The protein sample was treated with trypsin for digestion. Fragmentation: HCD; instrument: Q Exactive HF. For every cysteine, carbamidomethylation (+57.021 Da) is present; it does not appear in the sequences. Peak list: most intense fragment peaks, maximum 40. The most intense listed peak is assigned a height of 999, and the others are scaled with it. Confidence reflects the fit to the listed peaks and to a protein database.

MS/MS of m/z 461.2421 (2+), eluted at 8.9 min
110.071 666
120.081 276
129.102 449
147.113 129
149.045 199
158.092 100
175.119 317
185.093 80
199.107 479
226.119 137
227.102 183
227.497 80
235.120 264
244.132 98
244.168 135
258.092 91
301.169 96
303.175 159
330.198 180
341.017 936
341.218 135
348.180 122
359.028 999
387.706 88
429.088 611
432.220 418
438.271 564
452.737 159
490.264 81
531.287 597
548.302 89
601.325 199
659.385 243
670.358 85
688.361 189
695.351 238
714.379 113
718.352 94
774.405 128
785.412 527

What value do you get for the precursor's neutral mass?
920.470 Da. Working: subtract the proton mass 1.00728 from the m/z, then multiply by 2.

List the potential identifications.
FN[Deamidated]KVEAGR
Conf.: firm

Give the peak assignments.
y5+: 531.287
y4+: 432.220
y1+: 175.119
immonium F: 120.081
y6+: 659.385
y6++: 330.198
y3+: 303.175
precursor-NH3++: 452.737
y7+: 774.405
y1-NH3+: 158.092
y7++: 387.706
b4+: 490.264

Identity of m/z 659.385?
m/z 659.385 is y6+: the last 6 residues (KVEAGR), charge 1+.